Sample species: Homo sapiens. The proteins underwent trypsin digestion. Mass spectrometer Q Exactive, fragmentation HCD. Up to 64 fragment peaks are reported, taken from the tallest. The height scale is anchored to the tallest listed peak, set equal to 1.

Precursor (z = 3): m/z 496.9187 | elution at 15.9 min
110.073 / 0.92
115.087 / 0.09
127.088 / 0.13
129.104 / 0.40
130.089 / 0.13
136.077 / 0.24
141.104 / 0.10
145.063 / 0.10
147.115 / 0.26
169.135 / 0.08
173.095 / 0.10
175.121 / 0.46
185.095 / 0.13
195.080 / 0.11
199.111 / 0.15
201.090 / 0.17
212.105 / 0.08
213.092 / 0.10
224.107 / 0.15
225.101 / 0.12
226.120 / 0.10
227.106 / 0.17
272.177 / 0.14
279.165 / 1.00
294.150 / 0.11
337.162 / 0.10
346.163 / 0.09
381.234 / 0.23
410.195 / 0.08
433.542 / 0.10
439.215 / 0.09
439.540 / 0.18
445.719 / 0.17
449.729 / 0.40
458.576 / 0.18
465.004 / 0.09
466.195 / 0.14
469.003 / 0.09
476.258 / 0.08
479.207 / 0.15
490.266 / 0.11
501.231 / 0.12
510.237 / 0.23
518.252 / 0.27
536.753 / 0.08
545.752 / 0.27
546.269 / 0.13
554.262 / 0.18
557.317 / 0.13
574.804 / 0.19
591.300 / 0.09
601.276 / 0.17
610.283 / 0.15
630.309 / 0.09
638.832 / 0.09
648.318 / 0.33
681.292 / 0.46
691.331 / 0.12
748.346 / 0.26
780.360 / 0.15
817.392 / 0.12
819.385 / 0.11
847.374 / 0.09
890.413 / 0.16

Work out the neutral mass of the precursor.
Multiplying (m/z − 1.00728) by 3 gives a neutral mass of 1487.734 Da.

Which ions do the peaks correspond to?
immonium H 110.07, y1 175.12, a2 185.10, b2-H2O 195.08, b2 213.09, y4 2+ 279.17, y7 2+ 449.73, y11 3+ 458.58, y8 2+ 518.25, y4 557.32, y9 2+ 574.80, b5 591.30, y10-NH3 2+ 630.31, y10 2+ 638.83, b7 817.39

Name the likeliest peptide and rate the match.
DPQLHPEDPERR
Estimated probability: 0.99